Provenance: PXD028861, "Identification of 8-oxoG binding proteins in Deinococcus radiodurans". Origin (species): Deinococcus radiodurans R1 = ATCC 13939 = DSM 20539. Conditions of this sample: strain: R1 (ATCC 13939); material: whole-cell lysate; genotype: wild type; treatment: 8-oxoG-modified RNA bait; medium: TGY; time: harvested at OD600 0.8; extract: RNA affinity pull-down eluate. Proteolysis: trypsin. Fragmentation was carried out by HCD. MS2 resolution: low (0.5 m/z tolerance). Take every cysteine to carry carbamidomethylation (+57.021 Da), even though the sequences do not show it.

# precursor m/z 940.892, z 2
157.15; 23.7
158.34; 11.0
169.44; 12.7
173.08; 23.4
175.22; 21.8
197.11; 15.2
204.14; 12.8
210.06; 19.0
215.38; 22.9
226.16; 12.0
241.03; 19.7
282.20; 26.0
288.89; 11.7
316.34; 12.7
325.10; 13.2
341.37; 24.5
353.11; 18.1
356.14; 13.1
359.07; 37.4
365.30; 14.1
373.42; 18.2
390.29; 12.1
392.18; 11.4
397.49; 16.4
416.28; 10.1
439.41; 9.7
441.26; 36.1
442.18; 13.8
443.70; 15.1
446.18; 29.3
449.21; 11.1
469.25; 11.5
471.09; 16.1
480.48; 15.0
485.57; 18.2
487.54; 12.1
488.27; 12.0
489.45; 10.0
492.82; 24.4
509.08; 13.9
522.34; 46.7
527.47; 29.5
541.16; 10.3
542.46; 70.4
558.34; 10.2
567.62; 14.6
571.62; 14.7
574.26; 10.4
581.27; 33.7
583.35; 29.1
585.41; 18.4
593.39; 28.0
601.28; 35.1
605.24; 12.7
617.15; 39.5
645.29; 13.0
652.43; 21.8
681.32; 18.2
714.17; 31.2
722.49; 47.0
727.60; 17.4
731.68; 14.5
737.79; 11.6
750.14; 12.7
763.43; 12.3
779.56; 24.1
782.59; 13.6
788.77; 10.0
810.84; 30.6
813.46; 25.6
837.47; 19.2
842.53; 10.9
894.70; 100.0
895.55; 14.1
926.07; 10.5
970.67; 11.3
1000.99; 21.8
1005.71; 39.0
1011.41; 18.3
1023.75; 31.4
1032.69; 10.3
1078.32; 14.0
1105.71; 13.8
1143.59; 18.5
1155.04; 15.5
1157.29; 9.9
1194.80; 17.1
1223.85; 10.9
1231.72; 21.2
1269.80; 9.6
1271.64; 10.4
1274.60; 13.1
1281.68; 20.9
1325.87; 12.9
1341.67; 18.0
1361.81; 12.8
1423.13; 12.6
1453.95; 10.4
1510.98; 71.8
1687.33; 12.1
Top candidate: ELQGGDEEEGDEAEAFR
Probability correct: 0.99
Modifications: none
Calculated monoisotopic mass: 1879.7708 Da
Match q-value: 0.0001
Assigned peaks: 175.22 y1, 215.38 a2, 485.57 b5, 522.34 y4, 583.35 b6-NH3, 593.39 y5, 722.49 y6, 727.60 y13++, 837.47 y7, 894.70 y8, 895.55 y8 isotope, 1023.75 y9, 1271.64 b12-NH3, 1281.68 y11, 1341.67 b13-H2O, 1453.95 y13, 1510.98 y14